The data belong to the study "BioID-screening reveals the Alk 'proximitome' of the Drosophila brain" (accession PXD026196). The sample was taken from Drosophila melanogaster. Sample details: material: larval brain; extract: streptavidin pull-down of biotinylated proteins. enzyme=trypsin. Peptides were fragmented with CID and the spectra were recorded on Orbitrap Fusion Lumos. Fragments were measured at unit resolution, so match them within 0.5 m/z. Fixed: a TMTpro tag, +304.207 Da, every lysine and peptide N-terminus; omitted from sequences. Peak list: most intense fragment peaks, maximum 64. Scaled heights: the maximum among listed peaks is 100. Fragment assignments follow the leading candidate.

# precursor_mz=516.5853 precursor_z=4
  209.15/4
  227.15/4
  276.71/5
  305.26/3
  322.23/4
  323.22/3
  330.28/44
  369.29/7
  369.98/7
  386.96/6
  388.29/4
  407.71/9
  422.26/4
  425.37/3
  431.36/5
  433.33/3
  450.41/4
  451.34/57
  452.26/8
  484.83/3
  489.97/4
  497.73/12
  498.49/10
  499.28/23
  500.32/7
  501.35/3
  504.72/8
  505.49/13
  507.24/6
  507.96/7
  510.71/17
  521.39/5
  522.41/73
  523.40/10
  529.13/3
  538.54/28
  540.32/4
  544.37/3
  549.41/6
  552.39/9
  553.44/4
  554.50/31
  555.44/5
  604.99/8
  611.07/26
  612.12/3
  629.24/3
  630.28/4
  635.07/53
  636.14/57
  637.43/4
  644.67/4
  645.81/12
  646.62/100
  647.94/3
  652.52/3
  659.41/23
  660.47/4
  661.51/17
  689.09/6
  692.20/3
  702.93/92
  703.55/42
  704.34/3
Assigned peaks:
ion	m/z
y_1	451.34
y_2	522.41
y_3	659.41
y_3^2	330.28
b_3^2	497.73
b_4^2	554.50
b_5^2	611.07
b_6^2	646.62
b_7^2	702.93
b_9^3	538.54
y_2-NH3	505.49
y_1 iso1	452.26
y_2 iso1	523.40
y_3 iso1	660.47
Possible sequences:
1. KQELIALHAK 99%
Formula: C76[13C]21H166N18[15N]6O23
Monoisotopic mass: 2062.3084 Da
Share of listed intensity explained: 55%
Taxon: Drosophila melanogaster
Residues whose order the peaks leave open: K1-E3